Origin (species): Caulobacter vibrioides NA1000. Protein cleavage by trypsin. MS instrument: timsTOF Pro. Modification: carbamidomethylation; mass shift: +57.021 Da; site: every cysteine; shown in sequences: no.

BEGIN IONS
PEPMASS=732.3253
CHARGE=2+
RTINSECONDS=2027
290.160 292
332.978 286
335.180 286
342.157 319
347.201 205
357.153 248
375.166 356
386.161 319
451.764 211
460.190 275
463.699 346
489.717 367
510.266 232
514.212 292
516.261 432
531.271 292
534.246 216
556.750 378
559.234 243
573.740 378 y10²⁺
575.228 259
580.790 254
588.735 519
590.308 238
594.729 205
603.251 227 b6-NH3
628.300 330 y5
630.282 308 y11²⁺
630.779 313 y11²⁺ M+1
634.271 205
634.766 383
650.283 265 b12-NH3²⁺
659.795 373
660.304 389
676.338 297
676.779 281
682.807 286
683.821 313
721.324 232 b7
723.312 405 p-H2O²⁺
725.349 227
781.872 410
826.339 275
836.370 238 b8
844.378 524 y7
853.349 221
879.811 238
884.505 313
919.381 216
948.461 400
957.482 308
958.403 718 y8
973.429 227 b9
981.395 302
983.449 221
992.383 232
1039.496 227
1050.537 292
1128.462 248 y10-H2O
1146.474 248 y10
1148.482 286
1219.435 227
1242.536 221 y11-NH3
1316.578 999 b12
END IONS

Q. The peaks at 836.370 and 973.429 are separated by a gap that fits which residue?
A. Spacing 137.059 -> histidine (H), residue mass 137.059.

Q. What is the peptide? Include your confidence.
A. FGIGMNTDHTLEE (high, 99%)

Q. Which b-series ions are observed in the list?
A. b7, b8, b9 and b12.

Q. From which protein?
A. RNA polymerase sigma factor RpoD (rpoD, P52324), residues 602 to 614.

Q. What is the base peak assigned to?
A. At m/z 1316.578 the ion is b12, which denotes the first 12 residues (FGIGMNTDHTLE), charge 1+.